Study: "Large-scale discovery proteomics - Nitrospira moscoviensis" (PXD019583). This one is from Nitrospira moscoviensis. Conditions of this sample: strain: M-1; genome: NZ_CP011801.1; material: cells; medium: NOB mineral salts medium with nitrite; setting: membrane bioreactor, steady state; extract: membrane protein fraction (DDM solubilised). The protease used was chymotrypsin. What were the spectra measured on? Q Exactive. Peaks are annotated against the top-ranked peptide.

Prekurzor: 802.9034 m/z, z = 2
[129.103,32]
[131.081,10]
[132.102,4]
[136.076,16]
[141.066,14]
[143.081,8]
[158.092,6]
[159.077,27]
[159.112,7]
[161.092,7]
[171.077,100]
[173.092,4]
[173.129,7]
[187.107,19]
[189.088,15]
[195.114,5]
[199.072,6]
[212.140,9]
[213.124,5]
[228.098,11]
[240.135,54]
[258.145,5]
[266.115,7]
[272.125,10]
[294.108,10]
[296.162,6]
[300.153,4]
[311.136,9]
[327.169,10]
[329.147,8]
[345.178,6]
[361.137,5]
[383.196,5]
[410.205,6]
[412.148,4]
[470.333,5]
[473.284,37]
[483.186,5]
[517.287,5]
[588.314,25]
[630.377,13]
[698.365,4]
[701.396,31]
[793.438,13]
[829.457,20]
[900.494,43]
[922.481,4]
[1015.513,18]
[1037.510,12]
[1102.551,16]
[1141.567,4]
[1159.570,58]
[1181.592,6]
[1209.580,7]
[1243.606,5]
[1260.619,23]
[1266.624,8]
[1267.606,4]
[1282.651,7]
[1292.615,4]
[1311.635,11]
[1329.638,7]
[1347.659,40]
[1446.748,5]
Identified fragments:
132.102 y1
473.284 y4
588.314 y5
701.396 y6
829.457 y7
900.494 y8
1015.513 y9
1102.551 y10
1159.570 y11
1260.619 y12
1347.659 y13
159.077 b2
258.145 b3
345.178 b4
300.153 y3-NH3
1141.567 y11-H2O
1243.606 y12-NH3
1329.638 y13-H2O
141.066 b2-H2O
240.135 b3-H2O
327.169 b4-H2O
131.081 a2
159.112 int VS-CO
161.092 int ST-CO
171.077 int ST-H2O
187.107 int VS
189.088 int ST
361.137 int TGSD
Best candidate: GTVSTGSDAQLDRNAL
How sure: 99%
Chemical formula: C64H109N21O27
Bonds covered: 12 of 15
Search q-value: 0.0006
Protein: Small ribosomal subunit protein bS1 (rpsA, A0A0K2G782)
Location: 2-17
Precursor neutral mass: 1603.792 Da
Residues the ladder does not order: G1-T2, R13-A15